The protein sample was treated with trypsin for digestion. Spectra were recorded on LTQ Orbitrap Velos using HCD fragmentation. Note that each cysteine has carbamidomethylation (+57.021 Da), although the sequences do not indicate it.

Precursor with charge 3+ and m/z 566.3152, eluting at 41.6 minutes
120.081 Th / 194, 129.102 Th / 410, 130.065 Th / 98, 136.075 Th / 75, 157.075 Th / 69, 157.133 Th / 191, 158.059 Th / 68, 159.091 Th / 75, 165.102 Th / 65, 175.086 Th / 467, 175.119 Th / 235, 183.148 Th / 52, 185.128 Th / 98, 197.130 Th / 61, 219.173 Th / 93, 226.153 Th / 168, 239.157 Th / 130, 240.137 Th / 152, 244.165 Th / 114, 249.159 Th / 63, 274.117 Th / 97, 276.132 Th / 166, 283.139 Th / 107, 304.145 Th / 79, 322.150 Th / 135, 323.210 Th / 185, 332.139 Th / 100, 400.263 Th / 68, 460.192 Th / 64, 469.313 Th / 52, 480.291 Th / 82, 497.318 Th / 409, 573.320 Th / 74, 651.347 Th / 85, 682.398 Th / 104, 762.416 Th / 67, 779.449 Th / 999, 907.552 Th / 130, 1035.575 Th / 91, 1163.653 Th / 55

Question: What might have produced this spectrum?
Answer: LSWFQQKPGQPPKR (prob. 99%)

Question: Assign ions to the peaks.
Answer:
779.449,y7
497.318,y4
175.119,y1
120.081,imm. F
226.153,internal KP
276.132,internal FQ
907.552,y8
283.139,internal PGQ
682.398,y6
274.117,internal SW
480.291,y4-NH3
159.091,imm. W
400.263,y3
762.416,y7-NH3
249.159,y4++
1163.653,y10